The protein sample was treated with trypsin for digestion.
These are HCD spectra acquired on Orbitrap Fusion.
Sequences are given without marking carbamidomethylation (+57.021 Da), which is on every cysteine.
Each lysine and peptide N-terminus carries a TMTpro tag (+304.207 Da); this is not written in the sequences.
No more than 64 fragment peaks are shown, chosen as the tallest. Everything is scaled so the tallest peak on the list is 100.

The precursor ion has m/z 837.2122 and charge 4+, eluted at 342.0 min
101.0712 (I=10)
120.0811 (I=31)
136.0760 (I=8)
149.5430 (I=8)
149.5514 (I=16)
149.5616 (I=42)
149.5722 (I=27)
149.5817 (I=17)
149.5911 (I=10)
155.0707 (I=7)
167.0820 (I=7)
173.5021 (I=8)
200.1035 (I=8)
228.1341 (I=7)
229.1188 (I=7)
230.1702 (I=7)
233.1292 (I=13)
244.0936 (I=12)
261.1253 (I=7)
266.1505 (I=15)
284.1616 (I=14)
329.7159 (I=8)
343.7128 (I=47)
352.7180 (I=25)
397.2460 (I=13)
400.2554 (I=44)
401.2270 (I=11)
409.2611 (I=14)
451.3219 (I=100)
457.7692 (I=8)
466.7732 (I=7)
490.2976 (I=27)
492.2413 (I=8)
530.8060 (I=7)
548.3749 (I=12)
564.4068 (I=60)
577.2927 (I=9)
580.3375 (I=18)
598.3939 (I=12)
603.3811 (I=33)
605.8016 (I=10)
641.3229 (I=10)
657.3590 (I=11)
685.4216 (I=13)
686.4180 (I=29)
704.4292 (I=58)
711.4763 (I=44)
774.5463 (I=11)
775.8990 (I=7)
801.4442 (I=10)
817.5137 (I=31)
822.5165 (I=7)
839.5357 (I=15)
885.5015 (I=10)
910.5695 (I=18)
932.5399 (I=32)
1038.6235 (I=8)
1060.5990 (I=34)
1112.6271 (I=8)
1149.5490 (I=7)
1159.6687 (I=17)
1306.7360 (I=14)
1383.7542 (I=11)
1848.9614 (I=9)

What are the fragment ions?
imm. Q = 101.0712, imm. F = 120.0811, imm. Y = 136.0760, int(QA) = 200.1035, int(QV) = 228.1341, int(ID) = 229.1188, int(PY-CO) = 233.1292, int(DQ) = 244.0936, int(PY) = 261.1253, int(PSV-H2O) = 266.1505, int(PSV) = 284.1616, int(PSVL) = 397.2460, y1 = 451.3219, b2 = 490.2976, y2 = 564.4068, b3 = 603.3811, int(PYPSVL) = 657.3590, b4-H2O = 686.4180, b4 = 704.4292, y3 = 711.4763, b5 = 817.5137, y4 = 839.5357, y5 = 910.5695, b6 = 932.5399, y6 = 1038.6235, b7 = 1060.5990, b8 = 1159.6687, b9 = 1306.7360, y9 = 1383.7542

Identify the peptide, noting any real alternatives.
#1 GQLTIDQVFPYPSVLSEEQAQFLK (99%)

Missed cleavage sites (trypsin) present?
There are none.

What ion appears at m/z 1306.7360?
The peak at m/z 1306.7360 is assigned to b9, which represents the first 9 residues (GQLTIDQVF), charge 1+.